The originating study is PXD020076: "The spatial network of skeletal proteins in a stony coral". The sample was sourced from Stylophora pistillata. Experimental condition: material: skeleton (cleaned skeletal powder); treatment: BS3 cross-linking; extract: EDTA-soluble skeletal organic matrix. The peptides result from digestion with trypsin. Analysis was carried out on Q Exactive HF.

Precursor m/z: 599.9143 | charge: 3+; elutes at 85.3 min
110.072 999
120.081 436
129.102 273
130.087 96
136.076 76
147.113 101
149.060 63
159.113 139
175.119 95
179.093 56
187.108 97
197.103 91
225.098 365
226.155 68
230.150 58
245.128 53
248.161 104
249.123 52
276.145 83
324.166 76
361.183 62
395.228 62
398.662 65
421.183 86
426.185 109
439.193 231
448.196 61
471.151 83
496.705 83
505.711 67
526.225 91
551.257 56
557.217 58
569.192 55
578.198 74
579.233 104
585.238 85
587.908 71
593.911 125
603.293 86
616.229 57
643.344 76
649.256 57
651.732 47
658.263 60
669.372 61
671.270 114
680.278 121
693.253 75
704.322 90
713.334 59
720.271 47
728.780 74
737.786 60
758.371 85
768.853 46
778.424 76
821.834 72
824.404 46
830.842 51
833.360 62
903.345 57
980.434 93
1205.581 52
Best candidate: HSVDSFDDVDFTFTK and a calcium ion in place of two protons (+37.947 Da), position not fixed by the fragments
Conf.: very likely, 90%
Other possibilities: n/a
Measured neutral mass: 1796.721 Da
Ions assigned:
110.072 999 immonium H
120.081 436 immonium F
129.102 273 y1-H2O+
130.087 96 y1-NH3+
136.076 76 ?
147.113 101 y1+
149.060 63 ?
159.113 139 int. SV-CO
175.119 95 ?
179.093 56 ?
187.108 97 int. SV
197.103 91 a2+
225.098 365 b2+
226.155 68 ?
230.150 58 y2-H2O+
245.128 53 ?
248.161 104 y2+
249.123 52 int. FT
276.145 83 ?
324.166 76 b3+
361.183 62 ?
395.228 62 y3+
398.662 65 y6++
421.183 86 b4-H2O+
426.185 109 ?
439.193 231 b4+
448.196 61 y7++
471.151 83 ?
496.705 83 y8-H2O++
505.711 67 y8++
526.225 91 b5+
551.257 56 ?
557.217 58 ?
569.192 55 b10-H2O++
578.198 74 b10++
579.233 104 ?
585.238 85 ?
587.908 71 ?
593.911 125 precursor-H2O+++
603.293 86 ?
616.229 57 ?
643.344 76 y5+
649.256 57 ?
651.732 47 b11++
658.263 60 ?
669.372 61 ?
671.270 114 y11-H2O++
680.278 121 y11++
693.253 75 b12-H2O++
704.322 90 ?
713.334 59 ?
720.271 47 ?
728.780 74 y12-H2O++
737.786 60 y12++
758.371 85 ?
768.853 46 ?
778.424 76 ?
821.834 72 y14-H2O++
824.404 46 ?
830.842 51 y14++
833.360 62 ?
903.345 57 b8+
980.434 93 ?
1205.581 52 ?